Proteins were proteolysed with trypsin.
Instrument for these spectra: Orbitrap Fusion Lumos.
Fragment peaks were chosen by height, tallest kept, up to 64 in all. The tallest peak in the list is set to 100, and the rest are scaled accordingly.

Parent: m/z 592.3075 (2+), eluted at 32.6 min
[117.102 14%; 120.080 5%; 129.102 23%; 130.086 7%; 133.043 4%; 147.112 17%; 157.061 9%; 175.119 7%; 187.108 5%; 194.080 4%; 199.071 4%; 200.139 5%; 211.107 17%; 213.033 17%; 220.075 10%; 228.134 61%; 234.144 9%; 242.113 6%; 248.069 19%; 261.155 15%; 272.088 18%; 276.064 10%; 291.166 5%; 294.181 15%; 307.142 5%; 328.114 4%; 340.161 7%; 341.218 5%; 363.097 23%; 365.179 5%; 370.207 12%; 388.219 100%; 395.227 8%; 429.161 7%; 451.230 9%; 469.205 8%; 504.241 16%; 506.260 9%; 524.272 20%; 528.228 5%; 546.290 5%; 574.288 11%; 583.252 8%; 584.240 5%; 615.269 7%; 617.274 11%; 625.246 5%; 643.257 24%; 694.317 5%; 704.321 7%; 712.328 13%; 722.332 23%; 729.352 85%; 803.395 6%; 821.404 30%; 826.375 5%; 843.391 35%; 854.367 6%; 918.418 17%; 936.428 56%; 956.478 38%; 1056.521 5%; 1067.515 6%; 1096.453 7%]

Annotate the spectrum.
  147.112 y1 +K
  261.155 y2 +N
  504.241 y4 +NE
  729.352 y6 +PQ
  365.179 y6^2+
  843.391 y7 +N
  956.478 y8 +I
  228.134 b2 +VQ
  341.218 b3 +I
  129.102 y1-18
  130.086 y1-17
  615.269 y5-17
  712.328 y6-17
  826.375 y7-17
  1067.515 y9-17
  211.107 b2-17
  200.139 a2
  340.161 internal NPQ
  469.205 internal PQNE

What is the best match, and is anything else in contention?
VQINPQNENK - very strong